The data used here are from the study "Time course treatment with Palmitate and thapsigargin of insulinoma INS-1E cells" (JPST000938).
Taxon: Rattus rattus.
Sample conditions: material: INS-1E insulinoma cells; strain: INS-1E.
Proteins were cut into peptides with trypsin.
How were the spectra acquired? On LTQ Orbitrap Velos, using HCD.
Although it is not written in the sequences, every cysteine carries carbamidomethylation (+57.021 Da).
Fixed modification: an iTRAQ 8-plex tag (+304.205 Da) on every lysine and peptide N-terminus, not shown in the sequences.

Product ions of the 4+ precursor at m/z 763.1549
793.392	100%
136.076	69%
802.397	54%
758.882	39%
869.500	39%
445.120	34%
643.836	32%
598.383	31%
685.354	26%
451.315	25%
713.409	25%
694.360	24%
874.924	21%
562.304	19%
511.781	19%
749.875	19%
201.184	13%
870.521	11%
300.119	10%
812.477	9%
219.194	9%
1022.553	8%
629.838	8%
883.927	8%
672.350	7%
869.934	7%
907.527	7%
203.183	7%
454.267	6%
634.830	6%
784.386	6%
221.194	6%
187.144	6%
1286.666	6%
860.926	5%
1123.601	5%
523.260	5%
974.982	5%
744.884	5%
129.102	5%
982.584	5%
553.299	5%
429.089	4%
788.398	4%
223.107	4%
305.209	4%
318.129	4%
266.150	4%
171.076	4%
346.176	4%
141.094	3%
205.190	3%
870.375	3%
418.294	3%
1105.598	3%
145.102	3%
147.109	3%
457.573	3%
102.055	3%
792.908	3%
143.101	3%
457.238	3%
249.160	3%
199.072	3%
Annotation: [(451.32, "y1"), (598.38, "y2"), (713.41, "y3"), (812.48, "y4"), (869.50, "y5"), (982.58, "y6"), (418.29, "b1"), (907.53, "b5"), (454.27, "b5++"), (1022.55, "b6"), (511.78, "b6++"), (1123.60, "b7"), (562.30, "b7++"), (1286.67, "b8"), (643.84, "b8++"), (694.36, "b9++"), (758.88, "b10++"), (802.40, "b11++"), (883.93, "b12++"), (1105.60, "b7-H2O"), (553.30, "b7-H2O++"), (634.83, "b8-H2O++"), (685.35, "b9-H2O++"), (749.88, "b10-H2O++"), (793.39, "b11-H2O++"), (874.92, "b12-H2O++"), (974.98, "b14-H2O++"), (300.12, "internal-TES-H2O"), (318.13, "internal-TES"), (102.06, "imm E"), (136.08, "imm Y"), (305.21, "tag ion")]
Proposed peptide: LRFADDTYTESYISTIGVDFK
Reliability: 99%
Modified residues: only the fixed ones; Theoretical neutral mass: 3048.5905 Da; Error: -0.0 ppm; Explained intensity: 77%; Precursor neutral mass: 3048.590 Da; Order not fixed by the main ion series: R2-D5, I13-T15